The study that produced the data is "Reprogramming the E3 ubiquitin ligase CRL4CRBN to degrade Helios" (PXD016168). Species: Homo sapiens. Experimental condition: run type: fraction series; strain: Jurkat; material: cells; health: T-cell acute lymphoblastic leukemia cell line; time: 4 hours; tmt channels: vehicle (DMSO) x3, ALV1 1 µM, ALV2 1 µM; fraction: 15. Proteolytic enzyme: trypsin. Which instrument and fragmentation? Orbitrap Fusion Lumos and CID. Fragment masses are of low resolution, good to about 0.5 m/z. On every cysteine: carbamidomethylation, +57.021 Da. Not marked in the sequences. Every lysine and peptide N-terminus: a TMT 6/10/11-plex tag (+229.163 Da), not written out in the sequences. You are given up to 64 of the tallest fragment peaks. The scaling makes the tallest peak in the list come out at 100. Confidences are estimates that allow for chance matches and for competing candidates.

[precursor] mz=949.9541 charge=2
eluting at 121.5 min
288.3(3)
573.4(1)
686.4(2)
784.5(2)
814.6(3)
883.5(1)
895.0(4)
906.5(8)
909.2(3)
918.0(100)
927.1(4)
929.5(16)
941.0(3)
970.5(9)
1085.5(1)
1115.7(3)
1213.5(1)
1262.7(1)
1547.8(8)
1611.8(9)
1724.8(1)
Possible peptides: {"DS[Formyl]LLQDGEFSM[Oxidation]DLR": "probable"}
Molecular formula: C77[13C]4H128N19[15N]O30S
Monoisotopic mass: 1897.8930 Da
Precursor mass error: +0.3 ppm
Share of listed intensity explained: 30%
Bonds covered: 8 of 13
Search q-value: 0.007
Species: Homo sapiens
Order not shown by the fragments: D1-L3, G7-E8, S10-D12
Peak assignments: y2 (288.3); y6 (784.5); y8 (970.5); y9 (1085.5); y10 (1213.5); b3 (573.4); b4 (686.4); b5 (814.6); b6 (929.5); b8 (1115.7); b9 (1262.7); b12 (1611.8); b13 (1724.8); precursor-H2O++ (941.0)